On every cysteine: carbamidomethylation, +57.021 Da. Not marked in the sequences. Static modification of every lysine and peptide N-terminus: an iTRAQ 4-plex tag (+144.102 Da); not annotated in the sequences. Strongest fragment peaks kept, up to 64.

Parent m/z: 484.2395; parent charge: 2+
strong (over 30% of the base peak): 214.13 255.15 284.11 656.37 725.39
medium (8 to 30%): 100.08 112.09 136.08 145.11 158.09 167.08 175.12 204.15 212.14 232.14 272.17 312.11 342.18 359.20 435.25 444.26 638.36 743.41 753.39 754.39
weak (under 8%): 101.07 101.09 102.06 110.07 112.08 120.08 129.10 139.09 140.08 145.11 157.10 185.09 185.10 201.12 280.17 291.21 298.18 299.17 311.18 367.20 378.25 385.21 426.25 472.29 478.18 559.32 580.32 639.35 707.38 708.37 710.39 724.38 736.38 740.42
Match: S[Phospho]PSISPR - 0.75; else S[Phospho]PSLSPR - 0.20
Measured neutral mass: 966.464 Da
Fragment annotation, taking the likeliest candidate:
mz,ion
656.37,y6
255.15,y2-NH3
284.11,a1
312.11,b1
175.12,y1
435.25,precursor-H3PO4++
272.17,y2
342.18,y3-NH3
145.11,cleaved tag
638.36,y6-H2O
359.20,y3
158.09,y1-NH3
112.09,immonium R-NH3
167.08,int PS-H2O
559.32,y5
201.12,int SI
157.10,int PS-CO
472.29,y4
185.09,int PS
298.18,int PSI
385.21,int PSIS
478.18,b3-H2O
639.35,y6-NH3
280.17,y5++
311.18,b2-H3PO4

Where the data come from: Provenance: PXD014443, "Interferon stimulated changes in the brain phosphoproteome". In terms of species, the sample is from Mus musculus. Sample details: material: primary astrocytes; extract: singly phosphorylated peptides; fraction: 2. The protein sample was treated with trypsin for digestion. Instrument = Q Exactive.